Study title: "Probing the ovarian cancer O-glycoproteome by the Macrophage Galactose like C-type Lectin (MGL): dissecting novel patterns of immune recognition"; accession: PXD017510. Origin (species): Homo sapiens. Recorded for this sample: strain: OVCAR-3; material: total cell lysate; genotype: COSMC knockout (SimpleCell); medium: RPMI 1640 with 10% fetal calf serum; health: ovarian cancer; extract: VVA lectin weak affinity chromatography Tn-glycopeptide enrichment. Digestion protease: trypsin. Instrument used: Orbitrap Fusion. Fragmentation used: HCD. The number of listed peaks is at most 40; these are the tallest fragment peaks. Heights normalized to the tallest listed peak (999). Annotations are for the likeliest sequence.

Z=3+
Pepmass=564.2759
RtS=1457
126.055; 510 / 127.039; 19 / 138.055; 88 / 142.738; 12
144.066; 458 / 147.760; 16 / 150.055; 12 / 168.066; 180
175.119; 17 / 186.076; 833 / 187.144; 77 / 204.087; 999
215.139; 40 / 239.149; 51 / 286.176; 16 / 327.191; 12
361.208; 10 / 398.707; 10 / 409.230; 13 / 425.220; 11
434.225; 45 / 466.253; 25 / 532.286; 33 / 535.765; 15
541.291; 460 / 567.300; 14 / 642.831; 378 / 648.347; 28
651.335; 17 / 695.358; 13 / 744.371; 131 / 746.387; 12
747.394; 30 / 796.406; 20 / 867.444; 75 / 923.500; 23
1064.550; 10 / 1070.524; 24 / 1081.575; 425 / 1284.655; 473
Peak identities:
HexNAc fragment	138.06
HexNAc fragment	144.07
HexNAc-2H2O	168.07
y1+	175.12
HexNAc-H2O	186.08
a2+	187.14
HexNAc	204.09
b2+	215.14
b3+	286.18
y7++	398.71
y3+	409.23
y8-H2O++	425.22
y8++	434.23
y4+	466.25
Y0++	541.29
y5+	567.30
Y1++	642.83
y6+	695.36
y7+	796.41
y8+	867.44
Y0+	1081.58
Y1+	1284.66
Top candidate: TIATQTGPHR and O-linked sugar of composition HexNAc3 (+609.238 Da), position not fixed by the fragments (confidence 90%)
Neutral mass: 1689.806 Da